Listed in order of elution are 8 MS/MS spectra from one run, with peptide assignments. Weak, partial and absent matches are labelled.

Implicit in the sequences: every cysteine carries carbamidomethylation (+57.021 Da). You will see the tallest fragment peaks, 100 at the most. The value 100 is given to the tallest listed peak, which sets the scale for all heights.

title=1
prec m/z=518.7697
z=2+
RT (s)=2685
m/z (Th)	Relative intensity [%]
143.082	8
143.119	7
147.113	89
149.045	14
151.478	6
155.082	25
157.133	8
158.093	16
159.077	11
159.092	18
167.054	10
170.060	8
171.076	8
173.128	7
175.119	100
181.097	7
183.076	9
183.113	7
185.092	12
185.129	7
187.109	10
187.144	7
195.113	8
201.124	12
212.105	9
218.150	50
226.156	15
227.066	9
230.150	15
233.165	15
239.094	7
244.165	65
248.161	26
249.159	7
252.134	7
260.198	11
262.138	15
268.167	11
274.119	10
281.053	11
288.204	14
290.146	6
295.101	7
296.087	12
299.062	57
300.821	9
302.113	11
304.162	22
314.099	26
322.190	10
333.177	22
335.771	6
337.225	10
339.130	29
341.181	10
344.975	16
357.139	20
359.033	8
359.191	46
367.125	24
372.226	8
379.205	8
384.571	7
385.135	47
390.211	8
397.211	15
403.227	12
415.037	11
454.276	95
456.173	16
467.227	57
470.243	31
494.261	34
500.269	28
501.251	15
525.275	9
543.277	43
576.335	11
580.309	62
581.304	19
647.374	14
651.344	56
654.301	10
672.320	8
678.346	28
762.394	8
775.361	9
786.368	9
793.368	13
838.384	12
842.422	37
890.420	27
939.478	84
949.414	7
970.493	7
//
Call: PPGIEPSPDK
Chance of being right: 0.99
Measured neutral mass: 1035.525 Da; Cleavage: one end was not made by the enzyme
What each peak is: {"y1": 147.113, "y9": 939.478, "y3": 359.191, "y5": 543.277, "y8": 842.422, "b5": 494.261, "y9++": 470.243, "b7": 678.346, "b9": 890.420, "int PGIE": 397.211, "y2": 262.138, "int PGI": 268.167, "y3-H2O": 341.181, "y6": 672.320, "b2": 195.113, "b3": 252.134}

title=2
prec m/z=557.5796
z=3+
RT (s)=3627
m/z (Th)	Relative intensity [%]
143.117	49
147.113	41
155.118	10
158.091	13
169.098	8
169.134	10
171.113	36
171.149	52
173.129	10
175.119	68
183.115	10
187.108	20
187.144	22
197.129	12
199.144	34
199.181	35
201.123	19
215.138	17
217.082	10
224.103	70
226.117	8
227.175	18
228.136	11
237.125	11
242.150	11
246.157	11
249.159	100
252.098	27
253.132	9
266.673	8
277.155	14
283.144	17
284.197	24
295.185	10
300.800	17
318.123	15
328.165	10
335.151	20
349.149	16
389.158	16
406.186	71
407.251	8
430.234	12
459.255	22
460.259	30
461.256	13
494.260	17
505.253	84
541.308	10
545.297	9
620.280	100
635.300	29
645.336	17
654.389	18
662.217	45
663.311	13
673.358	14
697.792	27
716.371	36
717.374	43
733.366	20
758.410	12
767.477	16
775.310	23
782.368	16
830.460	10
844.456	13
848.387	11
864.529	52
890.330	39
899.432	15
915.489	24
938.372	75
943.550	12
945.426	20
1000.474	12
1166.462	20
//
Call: YIDRDCDLDVACR
Chance of being right: 0.99
Measured neutral mass: 1669.717 Da; Cleavage: one end was not made by the enzyme
What each peak is: {"a2": 249.159, "y5": 620.280, "y4": 505.253, "b7": 938.372, "y3": 406.186, "y1": 175.119, "y11++": 697.792, "y2": 335.151, "b9": 1166.462, "y6": 733.366, "y3-NH3": 389.158, "y2-NH3": 318.123, "b2": 277.155, "y1-NH3": 158.091, "b5": 663.311, "y7": 848.387, "y4++": 253.132}

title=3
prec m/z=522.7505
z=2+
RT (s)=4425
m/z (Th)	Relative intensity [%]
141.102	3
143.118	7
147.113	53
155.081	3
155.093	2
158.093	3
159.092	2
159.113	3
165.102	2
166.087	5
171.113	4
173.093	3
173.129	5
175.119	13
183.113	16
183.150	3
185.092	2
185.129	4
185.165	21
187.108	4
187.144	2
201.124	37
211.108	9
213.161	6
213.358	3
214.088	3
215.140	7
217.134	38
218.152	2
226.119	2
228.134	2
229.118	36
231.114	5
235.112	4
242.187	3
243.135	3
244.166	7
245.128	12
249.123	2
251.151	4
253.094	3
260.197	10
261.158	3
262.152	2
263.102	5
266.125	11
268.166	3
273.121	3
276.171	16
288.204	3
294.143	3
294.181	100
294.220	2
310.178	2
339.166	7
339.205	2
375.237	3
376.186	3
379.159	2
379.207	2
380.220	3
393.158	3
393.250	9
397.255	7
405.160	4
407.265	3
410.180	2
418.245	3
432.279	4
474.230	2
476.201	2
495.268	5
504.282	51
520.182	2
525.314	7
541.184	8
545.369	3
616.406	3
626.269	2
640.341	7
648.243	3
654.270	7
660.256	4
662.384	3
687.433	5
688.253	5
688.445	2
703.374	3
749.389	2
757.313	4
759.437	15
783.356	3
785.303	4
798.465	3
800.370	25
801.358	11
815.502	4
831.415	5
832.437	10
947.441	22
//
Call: PFCDGAHIK
Chance of being right: 0.99
Measured neutral mass: 1043.486 Da; Cleavage: one end was not made by the enzyme
What each peak is: {"y1": 147.113, "a2": 217.134, "y7": 800.370, "y8": 947.441, "b2": 245.128, "int GAH": 266.125, "y2": 260.197, "y3": 397.255, "y5": 525.314, "y6": 640.341, "b3": 405.160, "a7": 757.313, "b7": 785.303, "b7++": 393.158, "b6": 648.243, "y2-H2O": 242.187, "b4": 520.182, "int GAHI": 379.207}

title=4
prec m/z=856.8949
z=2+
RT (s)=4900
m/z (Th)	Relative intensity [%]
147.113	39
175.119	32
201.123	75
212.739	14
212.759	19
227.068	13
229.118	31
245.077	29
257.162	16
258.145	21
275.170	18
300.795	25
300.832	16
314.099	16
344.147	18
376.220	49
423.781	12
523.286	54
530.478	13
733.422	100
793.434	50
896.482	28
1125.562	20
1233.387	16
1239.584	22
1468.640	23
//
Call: VEDENDNYPIFTQK at M+1
Chance of being right: 0.99
Measured neutral mass: 1711.775 Da (M+1 peak)
What each peak is: {"y6": 733.422, "a2": 201.123, "y4": 523.286, "y3": 376.220, "y1": 147.113, "b2": 229.118, "int ED": 245.077, "y7": 896.482, "y10": 1239.584, "y2-NH3": 258.145, "y9": 1125.562, "b3": 344.147, "y2": 275.170, "y2-H2O": 257.162, "int ED-H2O": 227.068}

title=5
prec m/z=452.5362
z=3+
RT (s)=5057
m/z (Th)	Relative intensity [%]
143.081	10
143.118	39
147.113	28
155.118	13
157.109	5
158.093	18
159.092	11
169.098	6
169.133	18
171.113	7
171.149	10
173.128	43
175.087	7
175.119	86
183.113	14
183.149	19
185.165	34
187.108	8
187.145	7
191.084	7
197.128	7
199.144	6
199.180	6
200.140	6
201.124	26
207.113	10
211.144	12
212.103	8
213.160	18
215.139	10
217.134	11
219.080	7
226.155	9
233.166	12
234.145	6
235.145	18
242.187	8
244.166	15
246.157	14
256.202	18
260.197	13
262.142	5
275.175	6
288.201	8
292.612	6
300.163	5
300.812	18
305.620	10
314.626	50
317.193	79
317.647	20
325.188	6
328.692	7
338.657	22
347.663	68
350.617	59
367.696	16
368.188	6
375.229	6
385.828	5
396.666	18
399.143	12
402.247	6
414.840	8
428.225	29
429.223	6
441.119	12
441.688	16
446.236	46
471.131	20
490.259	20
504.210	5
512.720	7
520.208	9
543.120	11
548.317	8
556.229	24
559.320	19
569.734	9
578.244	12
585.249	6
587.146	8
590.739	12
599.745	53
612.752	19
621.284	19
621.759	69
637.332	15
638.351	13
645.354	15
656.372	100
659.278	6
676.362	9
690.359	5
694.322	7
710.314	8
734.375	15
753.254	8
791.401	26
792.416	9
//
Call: LSMTNDPLEAAR, carrying a calcium ion in place of two protons (+37.947 Da) at an undetermined site
Chance of being right: 0.90
Measured neutral mass: 1354.587 Da
What each peak is: {"y6": 656.372, "y1": 175.119, "y3": 317.193, "y11++": 621.759, "y4": 446.236, "a2": 173.128, "y4-H2O": 428.225, "b2": 201.124, "y5": 559.320, "y11-H2O++": 612.752, "y7-NH3++": 396.666, "y1-NH3": 158.093, "b2-H2O": 183.113, "y2": 246.157, "y10++": 578.244, "y10-NH3++": 569.734, "y11+++": 414.840, "y6++": 328.692, "y9++": 512.720, "y9-NH3++": 504.210, "y10+++": 385.828, "y3-NH3": 300.163, "y1-H2O": 157.109}

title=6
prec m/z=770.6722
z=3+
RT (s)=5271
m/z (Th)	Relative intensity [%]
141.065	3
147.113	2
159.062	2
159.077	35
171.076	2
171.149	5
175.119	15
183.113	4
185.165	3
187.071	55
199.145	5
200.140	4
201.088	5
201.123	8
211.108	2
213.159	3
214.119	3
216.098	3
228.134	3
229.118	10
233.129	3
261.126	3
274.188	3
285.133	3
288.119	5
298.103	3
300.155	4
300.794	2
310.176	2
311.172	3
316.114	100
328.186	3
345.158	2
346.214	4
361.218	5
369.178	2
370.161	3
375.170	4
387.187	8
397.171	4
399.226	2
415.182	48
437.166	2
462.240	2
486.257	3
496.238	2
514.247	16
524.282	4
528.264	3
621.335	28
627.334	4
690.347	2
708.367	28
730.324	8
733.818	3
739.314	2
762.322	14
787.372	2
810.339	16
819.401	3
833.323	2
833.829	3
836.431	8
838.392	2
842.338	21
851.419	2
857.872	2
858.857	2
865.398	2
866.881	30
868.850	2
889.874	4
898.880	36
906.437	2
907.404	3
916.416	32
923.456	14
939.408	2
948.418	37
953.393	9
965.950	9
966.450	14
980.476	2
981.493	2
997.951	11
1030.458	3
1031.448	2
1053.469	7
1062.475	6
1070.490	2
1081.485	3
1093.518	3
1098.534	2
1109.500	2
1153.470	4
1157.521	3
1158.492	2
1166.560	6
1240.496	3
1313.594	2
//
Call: DAEVVLCGGTESM[Oxidation]SQSPYSVR and a sodium ion in place of a proton (+21.982 Da), position not fixed by the fragments
Chance of being right: 0.90
Measured neutral mass: 2308.995 Da
What each peak is: {"b3": 316.114, "b2": 187.071, "b4": 415.182, "y17++": 948.418, "y16++": 898.880, "a2": 159.077, "y17-CH4SO++": 916.416, "y16-CH4SO++": 866.881, "y5": 621.335, "y6": 708.367, "y15++": 842.338, "b5": 514.247, "y15-CH4SO++": 810.339, "y1": 175.119, "y8": 923.456, "y14++": 762.322, "y18-CH4SO++ isotope": 966.450, "y18++": 997.951, "int EV": 229.118, "y18-CH4SO++": 965.950, "int EV-CO": 201.123, "a4": 387.187, "y14-CH4SO++": 730.324, "y7": 836.431, "y9-NH3": 1053.469, "y19++": 1062.475, "a3": 288.119, "int VV": 199.145, "y3": 361.218, "int AE": 201.088, "int VV-CO": 171.149, "int AEV": 300.155, "b4-H2O": 397.171, "b6": 627.334, "y16-H2O++": 889.874, "b11": 1153.470, "y4": 524.282, "int VL-CO": 185.165, "b3-H2O": 298.103, "int SQ": 216.098, "y5++": 311.172, "y10": 1157.521, "y15-NH3++": 833.829, "b12": 1240.496, "y7-NH3": 819.401, "int VL": 213.159, "y2": 274.188, "int EVV": 328.186, "y13++": 733.818, "a5": 486.257, "y17-H2O++": 939.408, "b5-H2O": 496.238, "int EV-H2O": 211.108, "int AEVV": 399.226, "y6-H2O": 690.347, "y9": 1070.490, "y8-NH3": 906.437, "y15-H2O++": 833.323, "y8++": 462.240, "int EVV-H2O": 310.176, "b7": 787.372}

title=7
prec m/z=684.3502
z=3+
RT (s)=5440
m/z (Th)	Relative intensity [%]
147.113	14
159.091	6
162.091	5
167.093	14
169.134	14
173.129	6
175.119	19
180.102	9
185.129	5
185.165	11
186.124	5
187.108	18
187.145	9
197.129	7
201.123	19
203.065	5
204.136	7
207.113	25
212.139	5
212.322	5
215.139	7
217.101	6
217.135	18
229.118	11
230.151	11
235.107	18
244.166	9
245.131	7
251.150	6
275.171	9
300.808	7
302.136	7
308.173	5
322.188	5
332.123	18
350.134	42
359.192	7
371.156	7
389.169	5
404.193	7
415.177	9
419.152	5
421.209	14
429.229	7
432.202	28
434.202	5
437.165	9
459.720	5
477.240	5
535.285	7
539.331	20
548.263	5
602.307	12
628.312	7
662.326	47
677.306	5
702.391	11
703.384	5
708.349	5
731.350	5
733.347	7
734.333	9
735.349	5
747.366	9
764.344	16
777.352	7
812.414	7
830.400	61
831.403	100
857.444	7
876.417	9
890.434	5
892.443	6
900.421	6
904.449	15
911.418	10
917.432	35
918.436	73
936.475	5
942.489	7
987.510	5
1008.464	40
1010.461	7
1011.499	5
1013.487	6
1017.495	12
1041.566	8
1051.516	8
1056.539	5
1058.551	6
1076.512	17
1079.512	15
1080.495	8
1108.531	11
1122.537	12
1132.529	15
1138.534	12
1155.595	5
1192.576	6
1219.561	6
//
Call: TKEIFTHLAPFSEASDAGK at M+2
Chance of being right: 0.99
Measured neutral mass: 2050.029 Da (M+2 peak)
What each peak is: {"y10": 1008.464, "y2-NH3": 187.108, "y8": 764.344, "y11": 1079.512, "y1": 147.113, "b5-NH3": 602.307, "b2": 230.151, "b6-H2O": 702.391, "y9": 911.418, "y3": 275.171, "b3++": 180.102, "b9": 1041.566, "b7++": 429.229, "b3": 359.192, "b7": 857.444, "y2": 204.136, "y12": 1192.576, "y5": 477.240, "y2-H2O": 186.124, "b2-H2O": 212.139, "y6": 548.263, "y7": 677.306}

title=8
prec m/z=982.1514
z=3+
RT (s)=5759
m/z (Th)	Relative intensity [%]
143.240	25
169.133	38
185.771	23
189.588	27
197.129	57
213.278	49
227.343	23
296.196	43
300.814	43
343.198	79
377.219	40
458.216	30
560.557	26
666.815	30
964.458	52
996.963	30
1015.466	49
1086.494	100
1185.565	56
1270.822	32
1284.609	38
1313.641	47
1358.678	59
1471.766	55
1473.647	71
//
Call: KTFPTVNPSTGEVICQVAEGNKEDVD[Dehydrated]K
Chance of being right: 0.35
Measured neutral mass: 2943.432 Da
What each peak is: {"y10": 1086.494, "y3": 343.198, "y13": 1473.647, "b13": 1358.678, "y11": 1185.565, "b14": 1471.766, "y9": 1015.466, "y12": 1313.641, "b3": 377.219, "y24++": 1284.609, "y4": 458.216}

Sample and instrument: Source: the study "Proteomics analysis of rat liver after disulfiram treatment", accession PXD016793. Species: Rattus norvegicus. Experimental condition: strain: Sprague-Dawley; material: liver; treatment: none (standard diet alone); dose: 0 mg/kg body weight; medium: standard diet; time: 12 weeks. The protease here was trypsin. The instrument in this experiment was Q Exactive; ions were fragmented by HCD.